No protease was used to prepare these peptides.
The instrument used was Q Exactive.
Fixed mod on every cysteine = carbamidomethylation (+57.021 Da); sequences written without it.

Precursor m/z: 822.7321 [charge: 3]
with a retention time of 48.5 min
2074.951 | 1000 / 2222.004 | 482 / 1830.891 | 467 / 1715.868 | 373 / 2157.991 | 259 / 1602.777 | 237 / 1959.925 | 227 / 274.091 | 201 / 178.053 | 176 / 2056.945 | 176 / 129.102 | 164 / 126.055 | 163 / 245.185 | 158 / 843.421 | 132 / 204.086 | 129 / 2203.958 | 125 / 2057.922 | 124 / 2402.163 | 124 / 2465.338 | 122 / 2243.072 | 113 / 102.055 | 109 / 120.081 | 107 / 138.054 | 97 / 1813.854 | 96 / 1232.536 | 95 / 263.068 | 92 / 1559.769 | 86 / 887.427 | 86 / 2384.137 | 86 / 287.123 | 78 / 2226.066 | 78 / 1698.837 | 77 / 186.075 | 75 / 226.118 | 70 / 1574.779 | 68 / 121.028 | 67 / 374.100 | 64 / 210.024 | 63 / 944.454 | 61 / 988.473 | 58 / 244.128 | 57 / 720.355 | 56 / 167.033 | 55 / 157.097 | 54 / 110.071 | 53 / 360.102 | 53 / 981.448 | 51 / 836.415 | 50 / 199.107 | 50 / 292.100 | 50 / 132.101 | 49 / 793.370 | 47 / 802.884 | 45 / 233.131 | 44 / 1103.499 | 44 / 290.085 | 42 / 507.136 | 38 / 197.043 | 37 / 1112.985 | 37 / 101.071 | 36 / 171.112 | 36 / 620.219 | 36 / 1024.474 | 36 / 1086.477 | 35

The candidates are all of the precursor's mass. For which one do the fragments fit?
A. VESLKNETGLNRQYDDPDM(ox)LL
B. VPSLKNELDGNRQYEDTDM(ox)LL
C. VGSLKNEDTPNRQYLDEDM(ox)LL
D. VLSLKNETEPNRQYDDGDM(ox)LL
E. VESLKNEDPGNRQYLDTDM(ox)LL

Which one? C, VGSLKNEDTPNRQYLDEDM(ox)LL.

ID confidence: almost certain
Annotation: immonium Q at 101.071, immonium E at 102.055, a2 at 129.102, y1 at 132.101, b2 at 157.097, int(TP-CO) at 171.112, int(TP) at 199.107, b3-H2O at 226.118, b3 at 244.128, y2 at 245.185, int(DM(ox)) at 263.068, int(DED) at 360.102, int(DEDM(ox)) at 507.136, b13++ at 720.355, b14-NH3++ at 793.370, b8 at 843.421, b9 at 944.454, b10-NH3 at 1024.474, y18-NH3++ at 1103.499, y13-CH4SO at 1559.769, a14 at 1574.779, b14 at 1602.777, b15-NH3 at 1698.837, b15 at 1715.868, b16-NH3 at 1813.854, b16 at 1830.891, b17 at 1959.925, b18-H2O at 2056.945, b18-NH3 at 2057.922, b18 at 2074.951, b19-CH4SO at 2157.991, b19-H2O at 2203.958, b19 at 2222.004